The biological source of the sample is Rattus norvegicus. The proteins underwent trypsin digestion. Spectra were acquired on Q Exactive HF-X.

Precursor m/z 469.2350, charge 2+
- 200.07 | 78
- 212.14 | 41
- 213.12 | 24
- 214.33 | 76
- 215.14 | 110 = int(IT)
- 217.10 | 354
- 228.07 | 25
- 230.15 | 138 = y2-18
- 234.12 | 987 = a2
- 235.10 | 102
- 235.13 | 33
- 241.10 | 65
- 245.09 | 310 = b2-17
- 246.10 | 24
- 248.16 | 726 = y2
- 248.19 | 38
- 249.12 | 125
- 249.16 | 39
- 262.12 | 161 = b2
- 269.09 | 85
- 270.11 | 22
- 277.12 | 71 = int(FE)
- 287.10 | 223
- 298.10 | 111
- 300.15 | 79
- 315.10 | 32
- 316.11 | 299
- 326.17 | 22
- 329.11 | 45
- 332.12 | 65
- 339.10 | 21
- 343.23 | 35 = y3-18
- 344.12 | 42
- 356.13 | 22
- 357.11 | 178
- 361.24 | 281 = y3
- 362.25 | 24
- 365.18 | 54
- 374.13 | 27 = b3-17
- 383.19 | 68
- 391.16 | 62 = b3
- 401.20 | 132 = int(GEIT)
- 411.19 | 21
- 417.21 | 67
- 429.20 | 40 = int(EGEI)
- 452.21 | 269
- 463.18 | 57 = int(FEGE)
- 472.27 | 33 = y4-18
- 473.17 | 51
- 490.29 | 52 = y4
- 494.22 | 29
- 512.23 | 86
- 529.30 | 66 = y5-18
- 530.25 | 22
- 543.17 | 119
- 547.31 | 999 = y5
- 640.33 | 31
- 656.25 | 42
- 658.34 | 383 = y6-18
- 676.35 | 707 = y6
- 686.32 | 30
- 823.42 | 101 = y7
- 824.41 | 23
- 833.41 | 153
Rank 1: NFEGEITK (firm)
Modifications: none | Formula: C41H64N10O15 | Calculated mass: 936.4553 Da | Error: +0.2 ppm | Explained intensity: 62% | Bonds covered: 6 of 7 | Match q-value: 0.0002 | Protein: Protein disulfide-isomerase (P4hb, P04785) | Organism: Rattus norvegicus | Neutral mass: 936.455 Da | Residues whose order the peaks leave open: T7-K8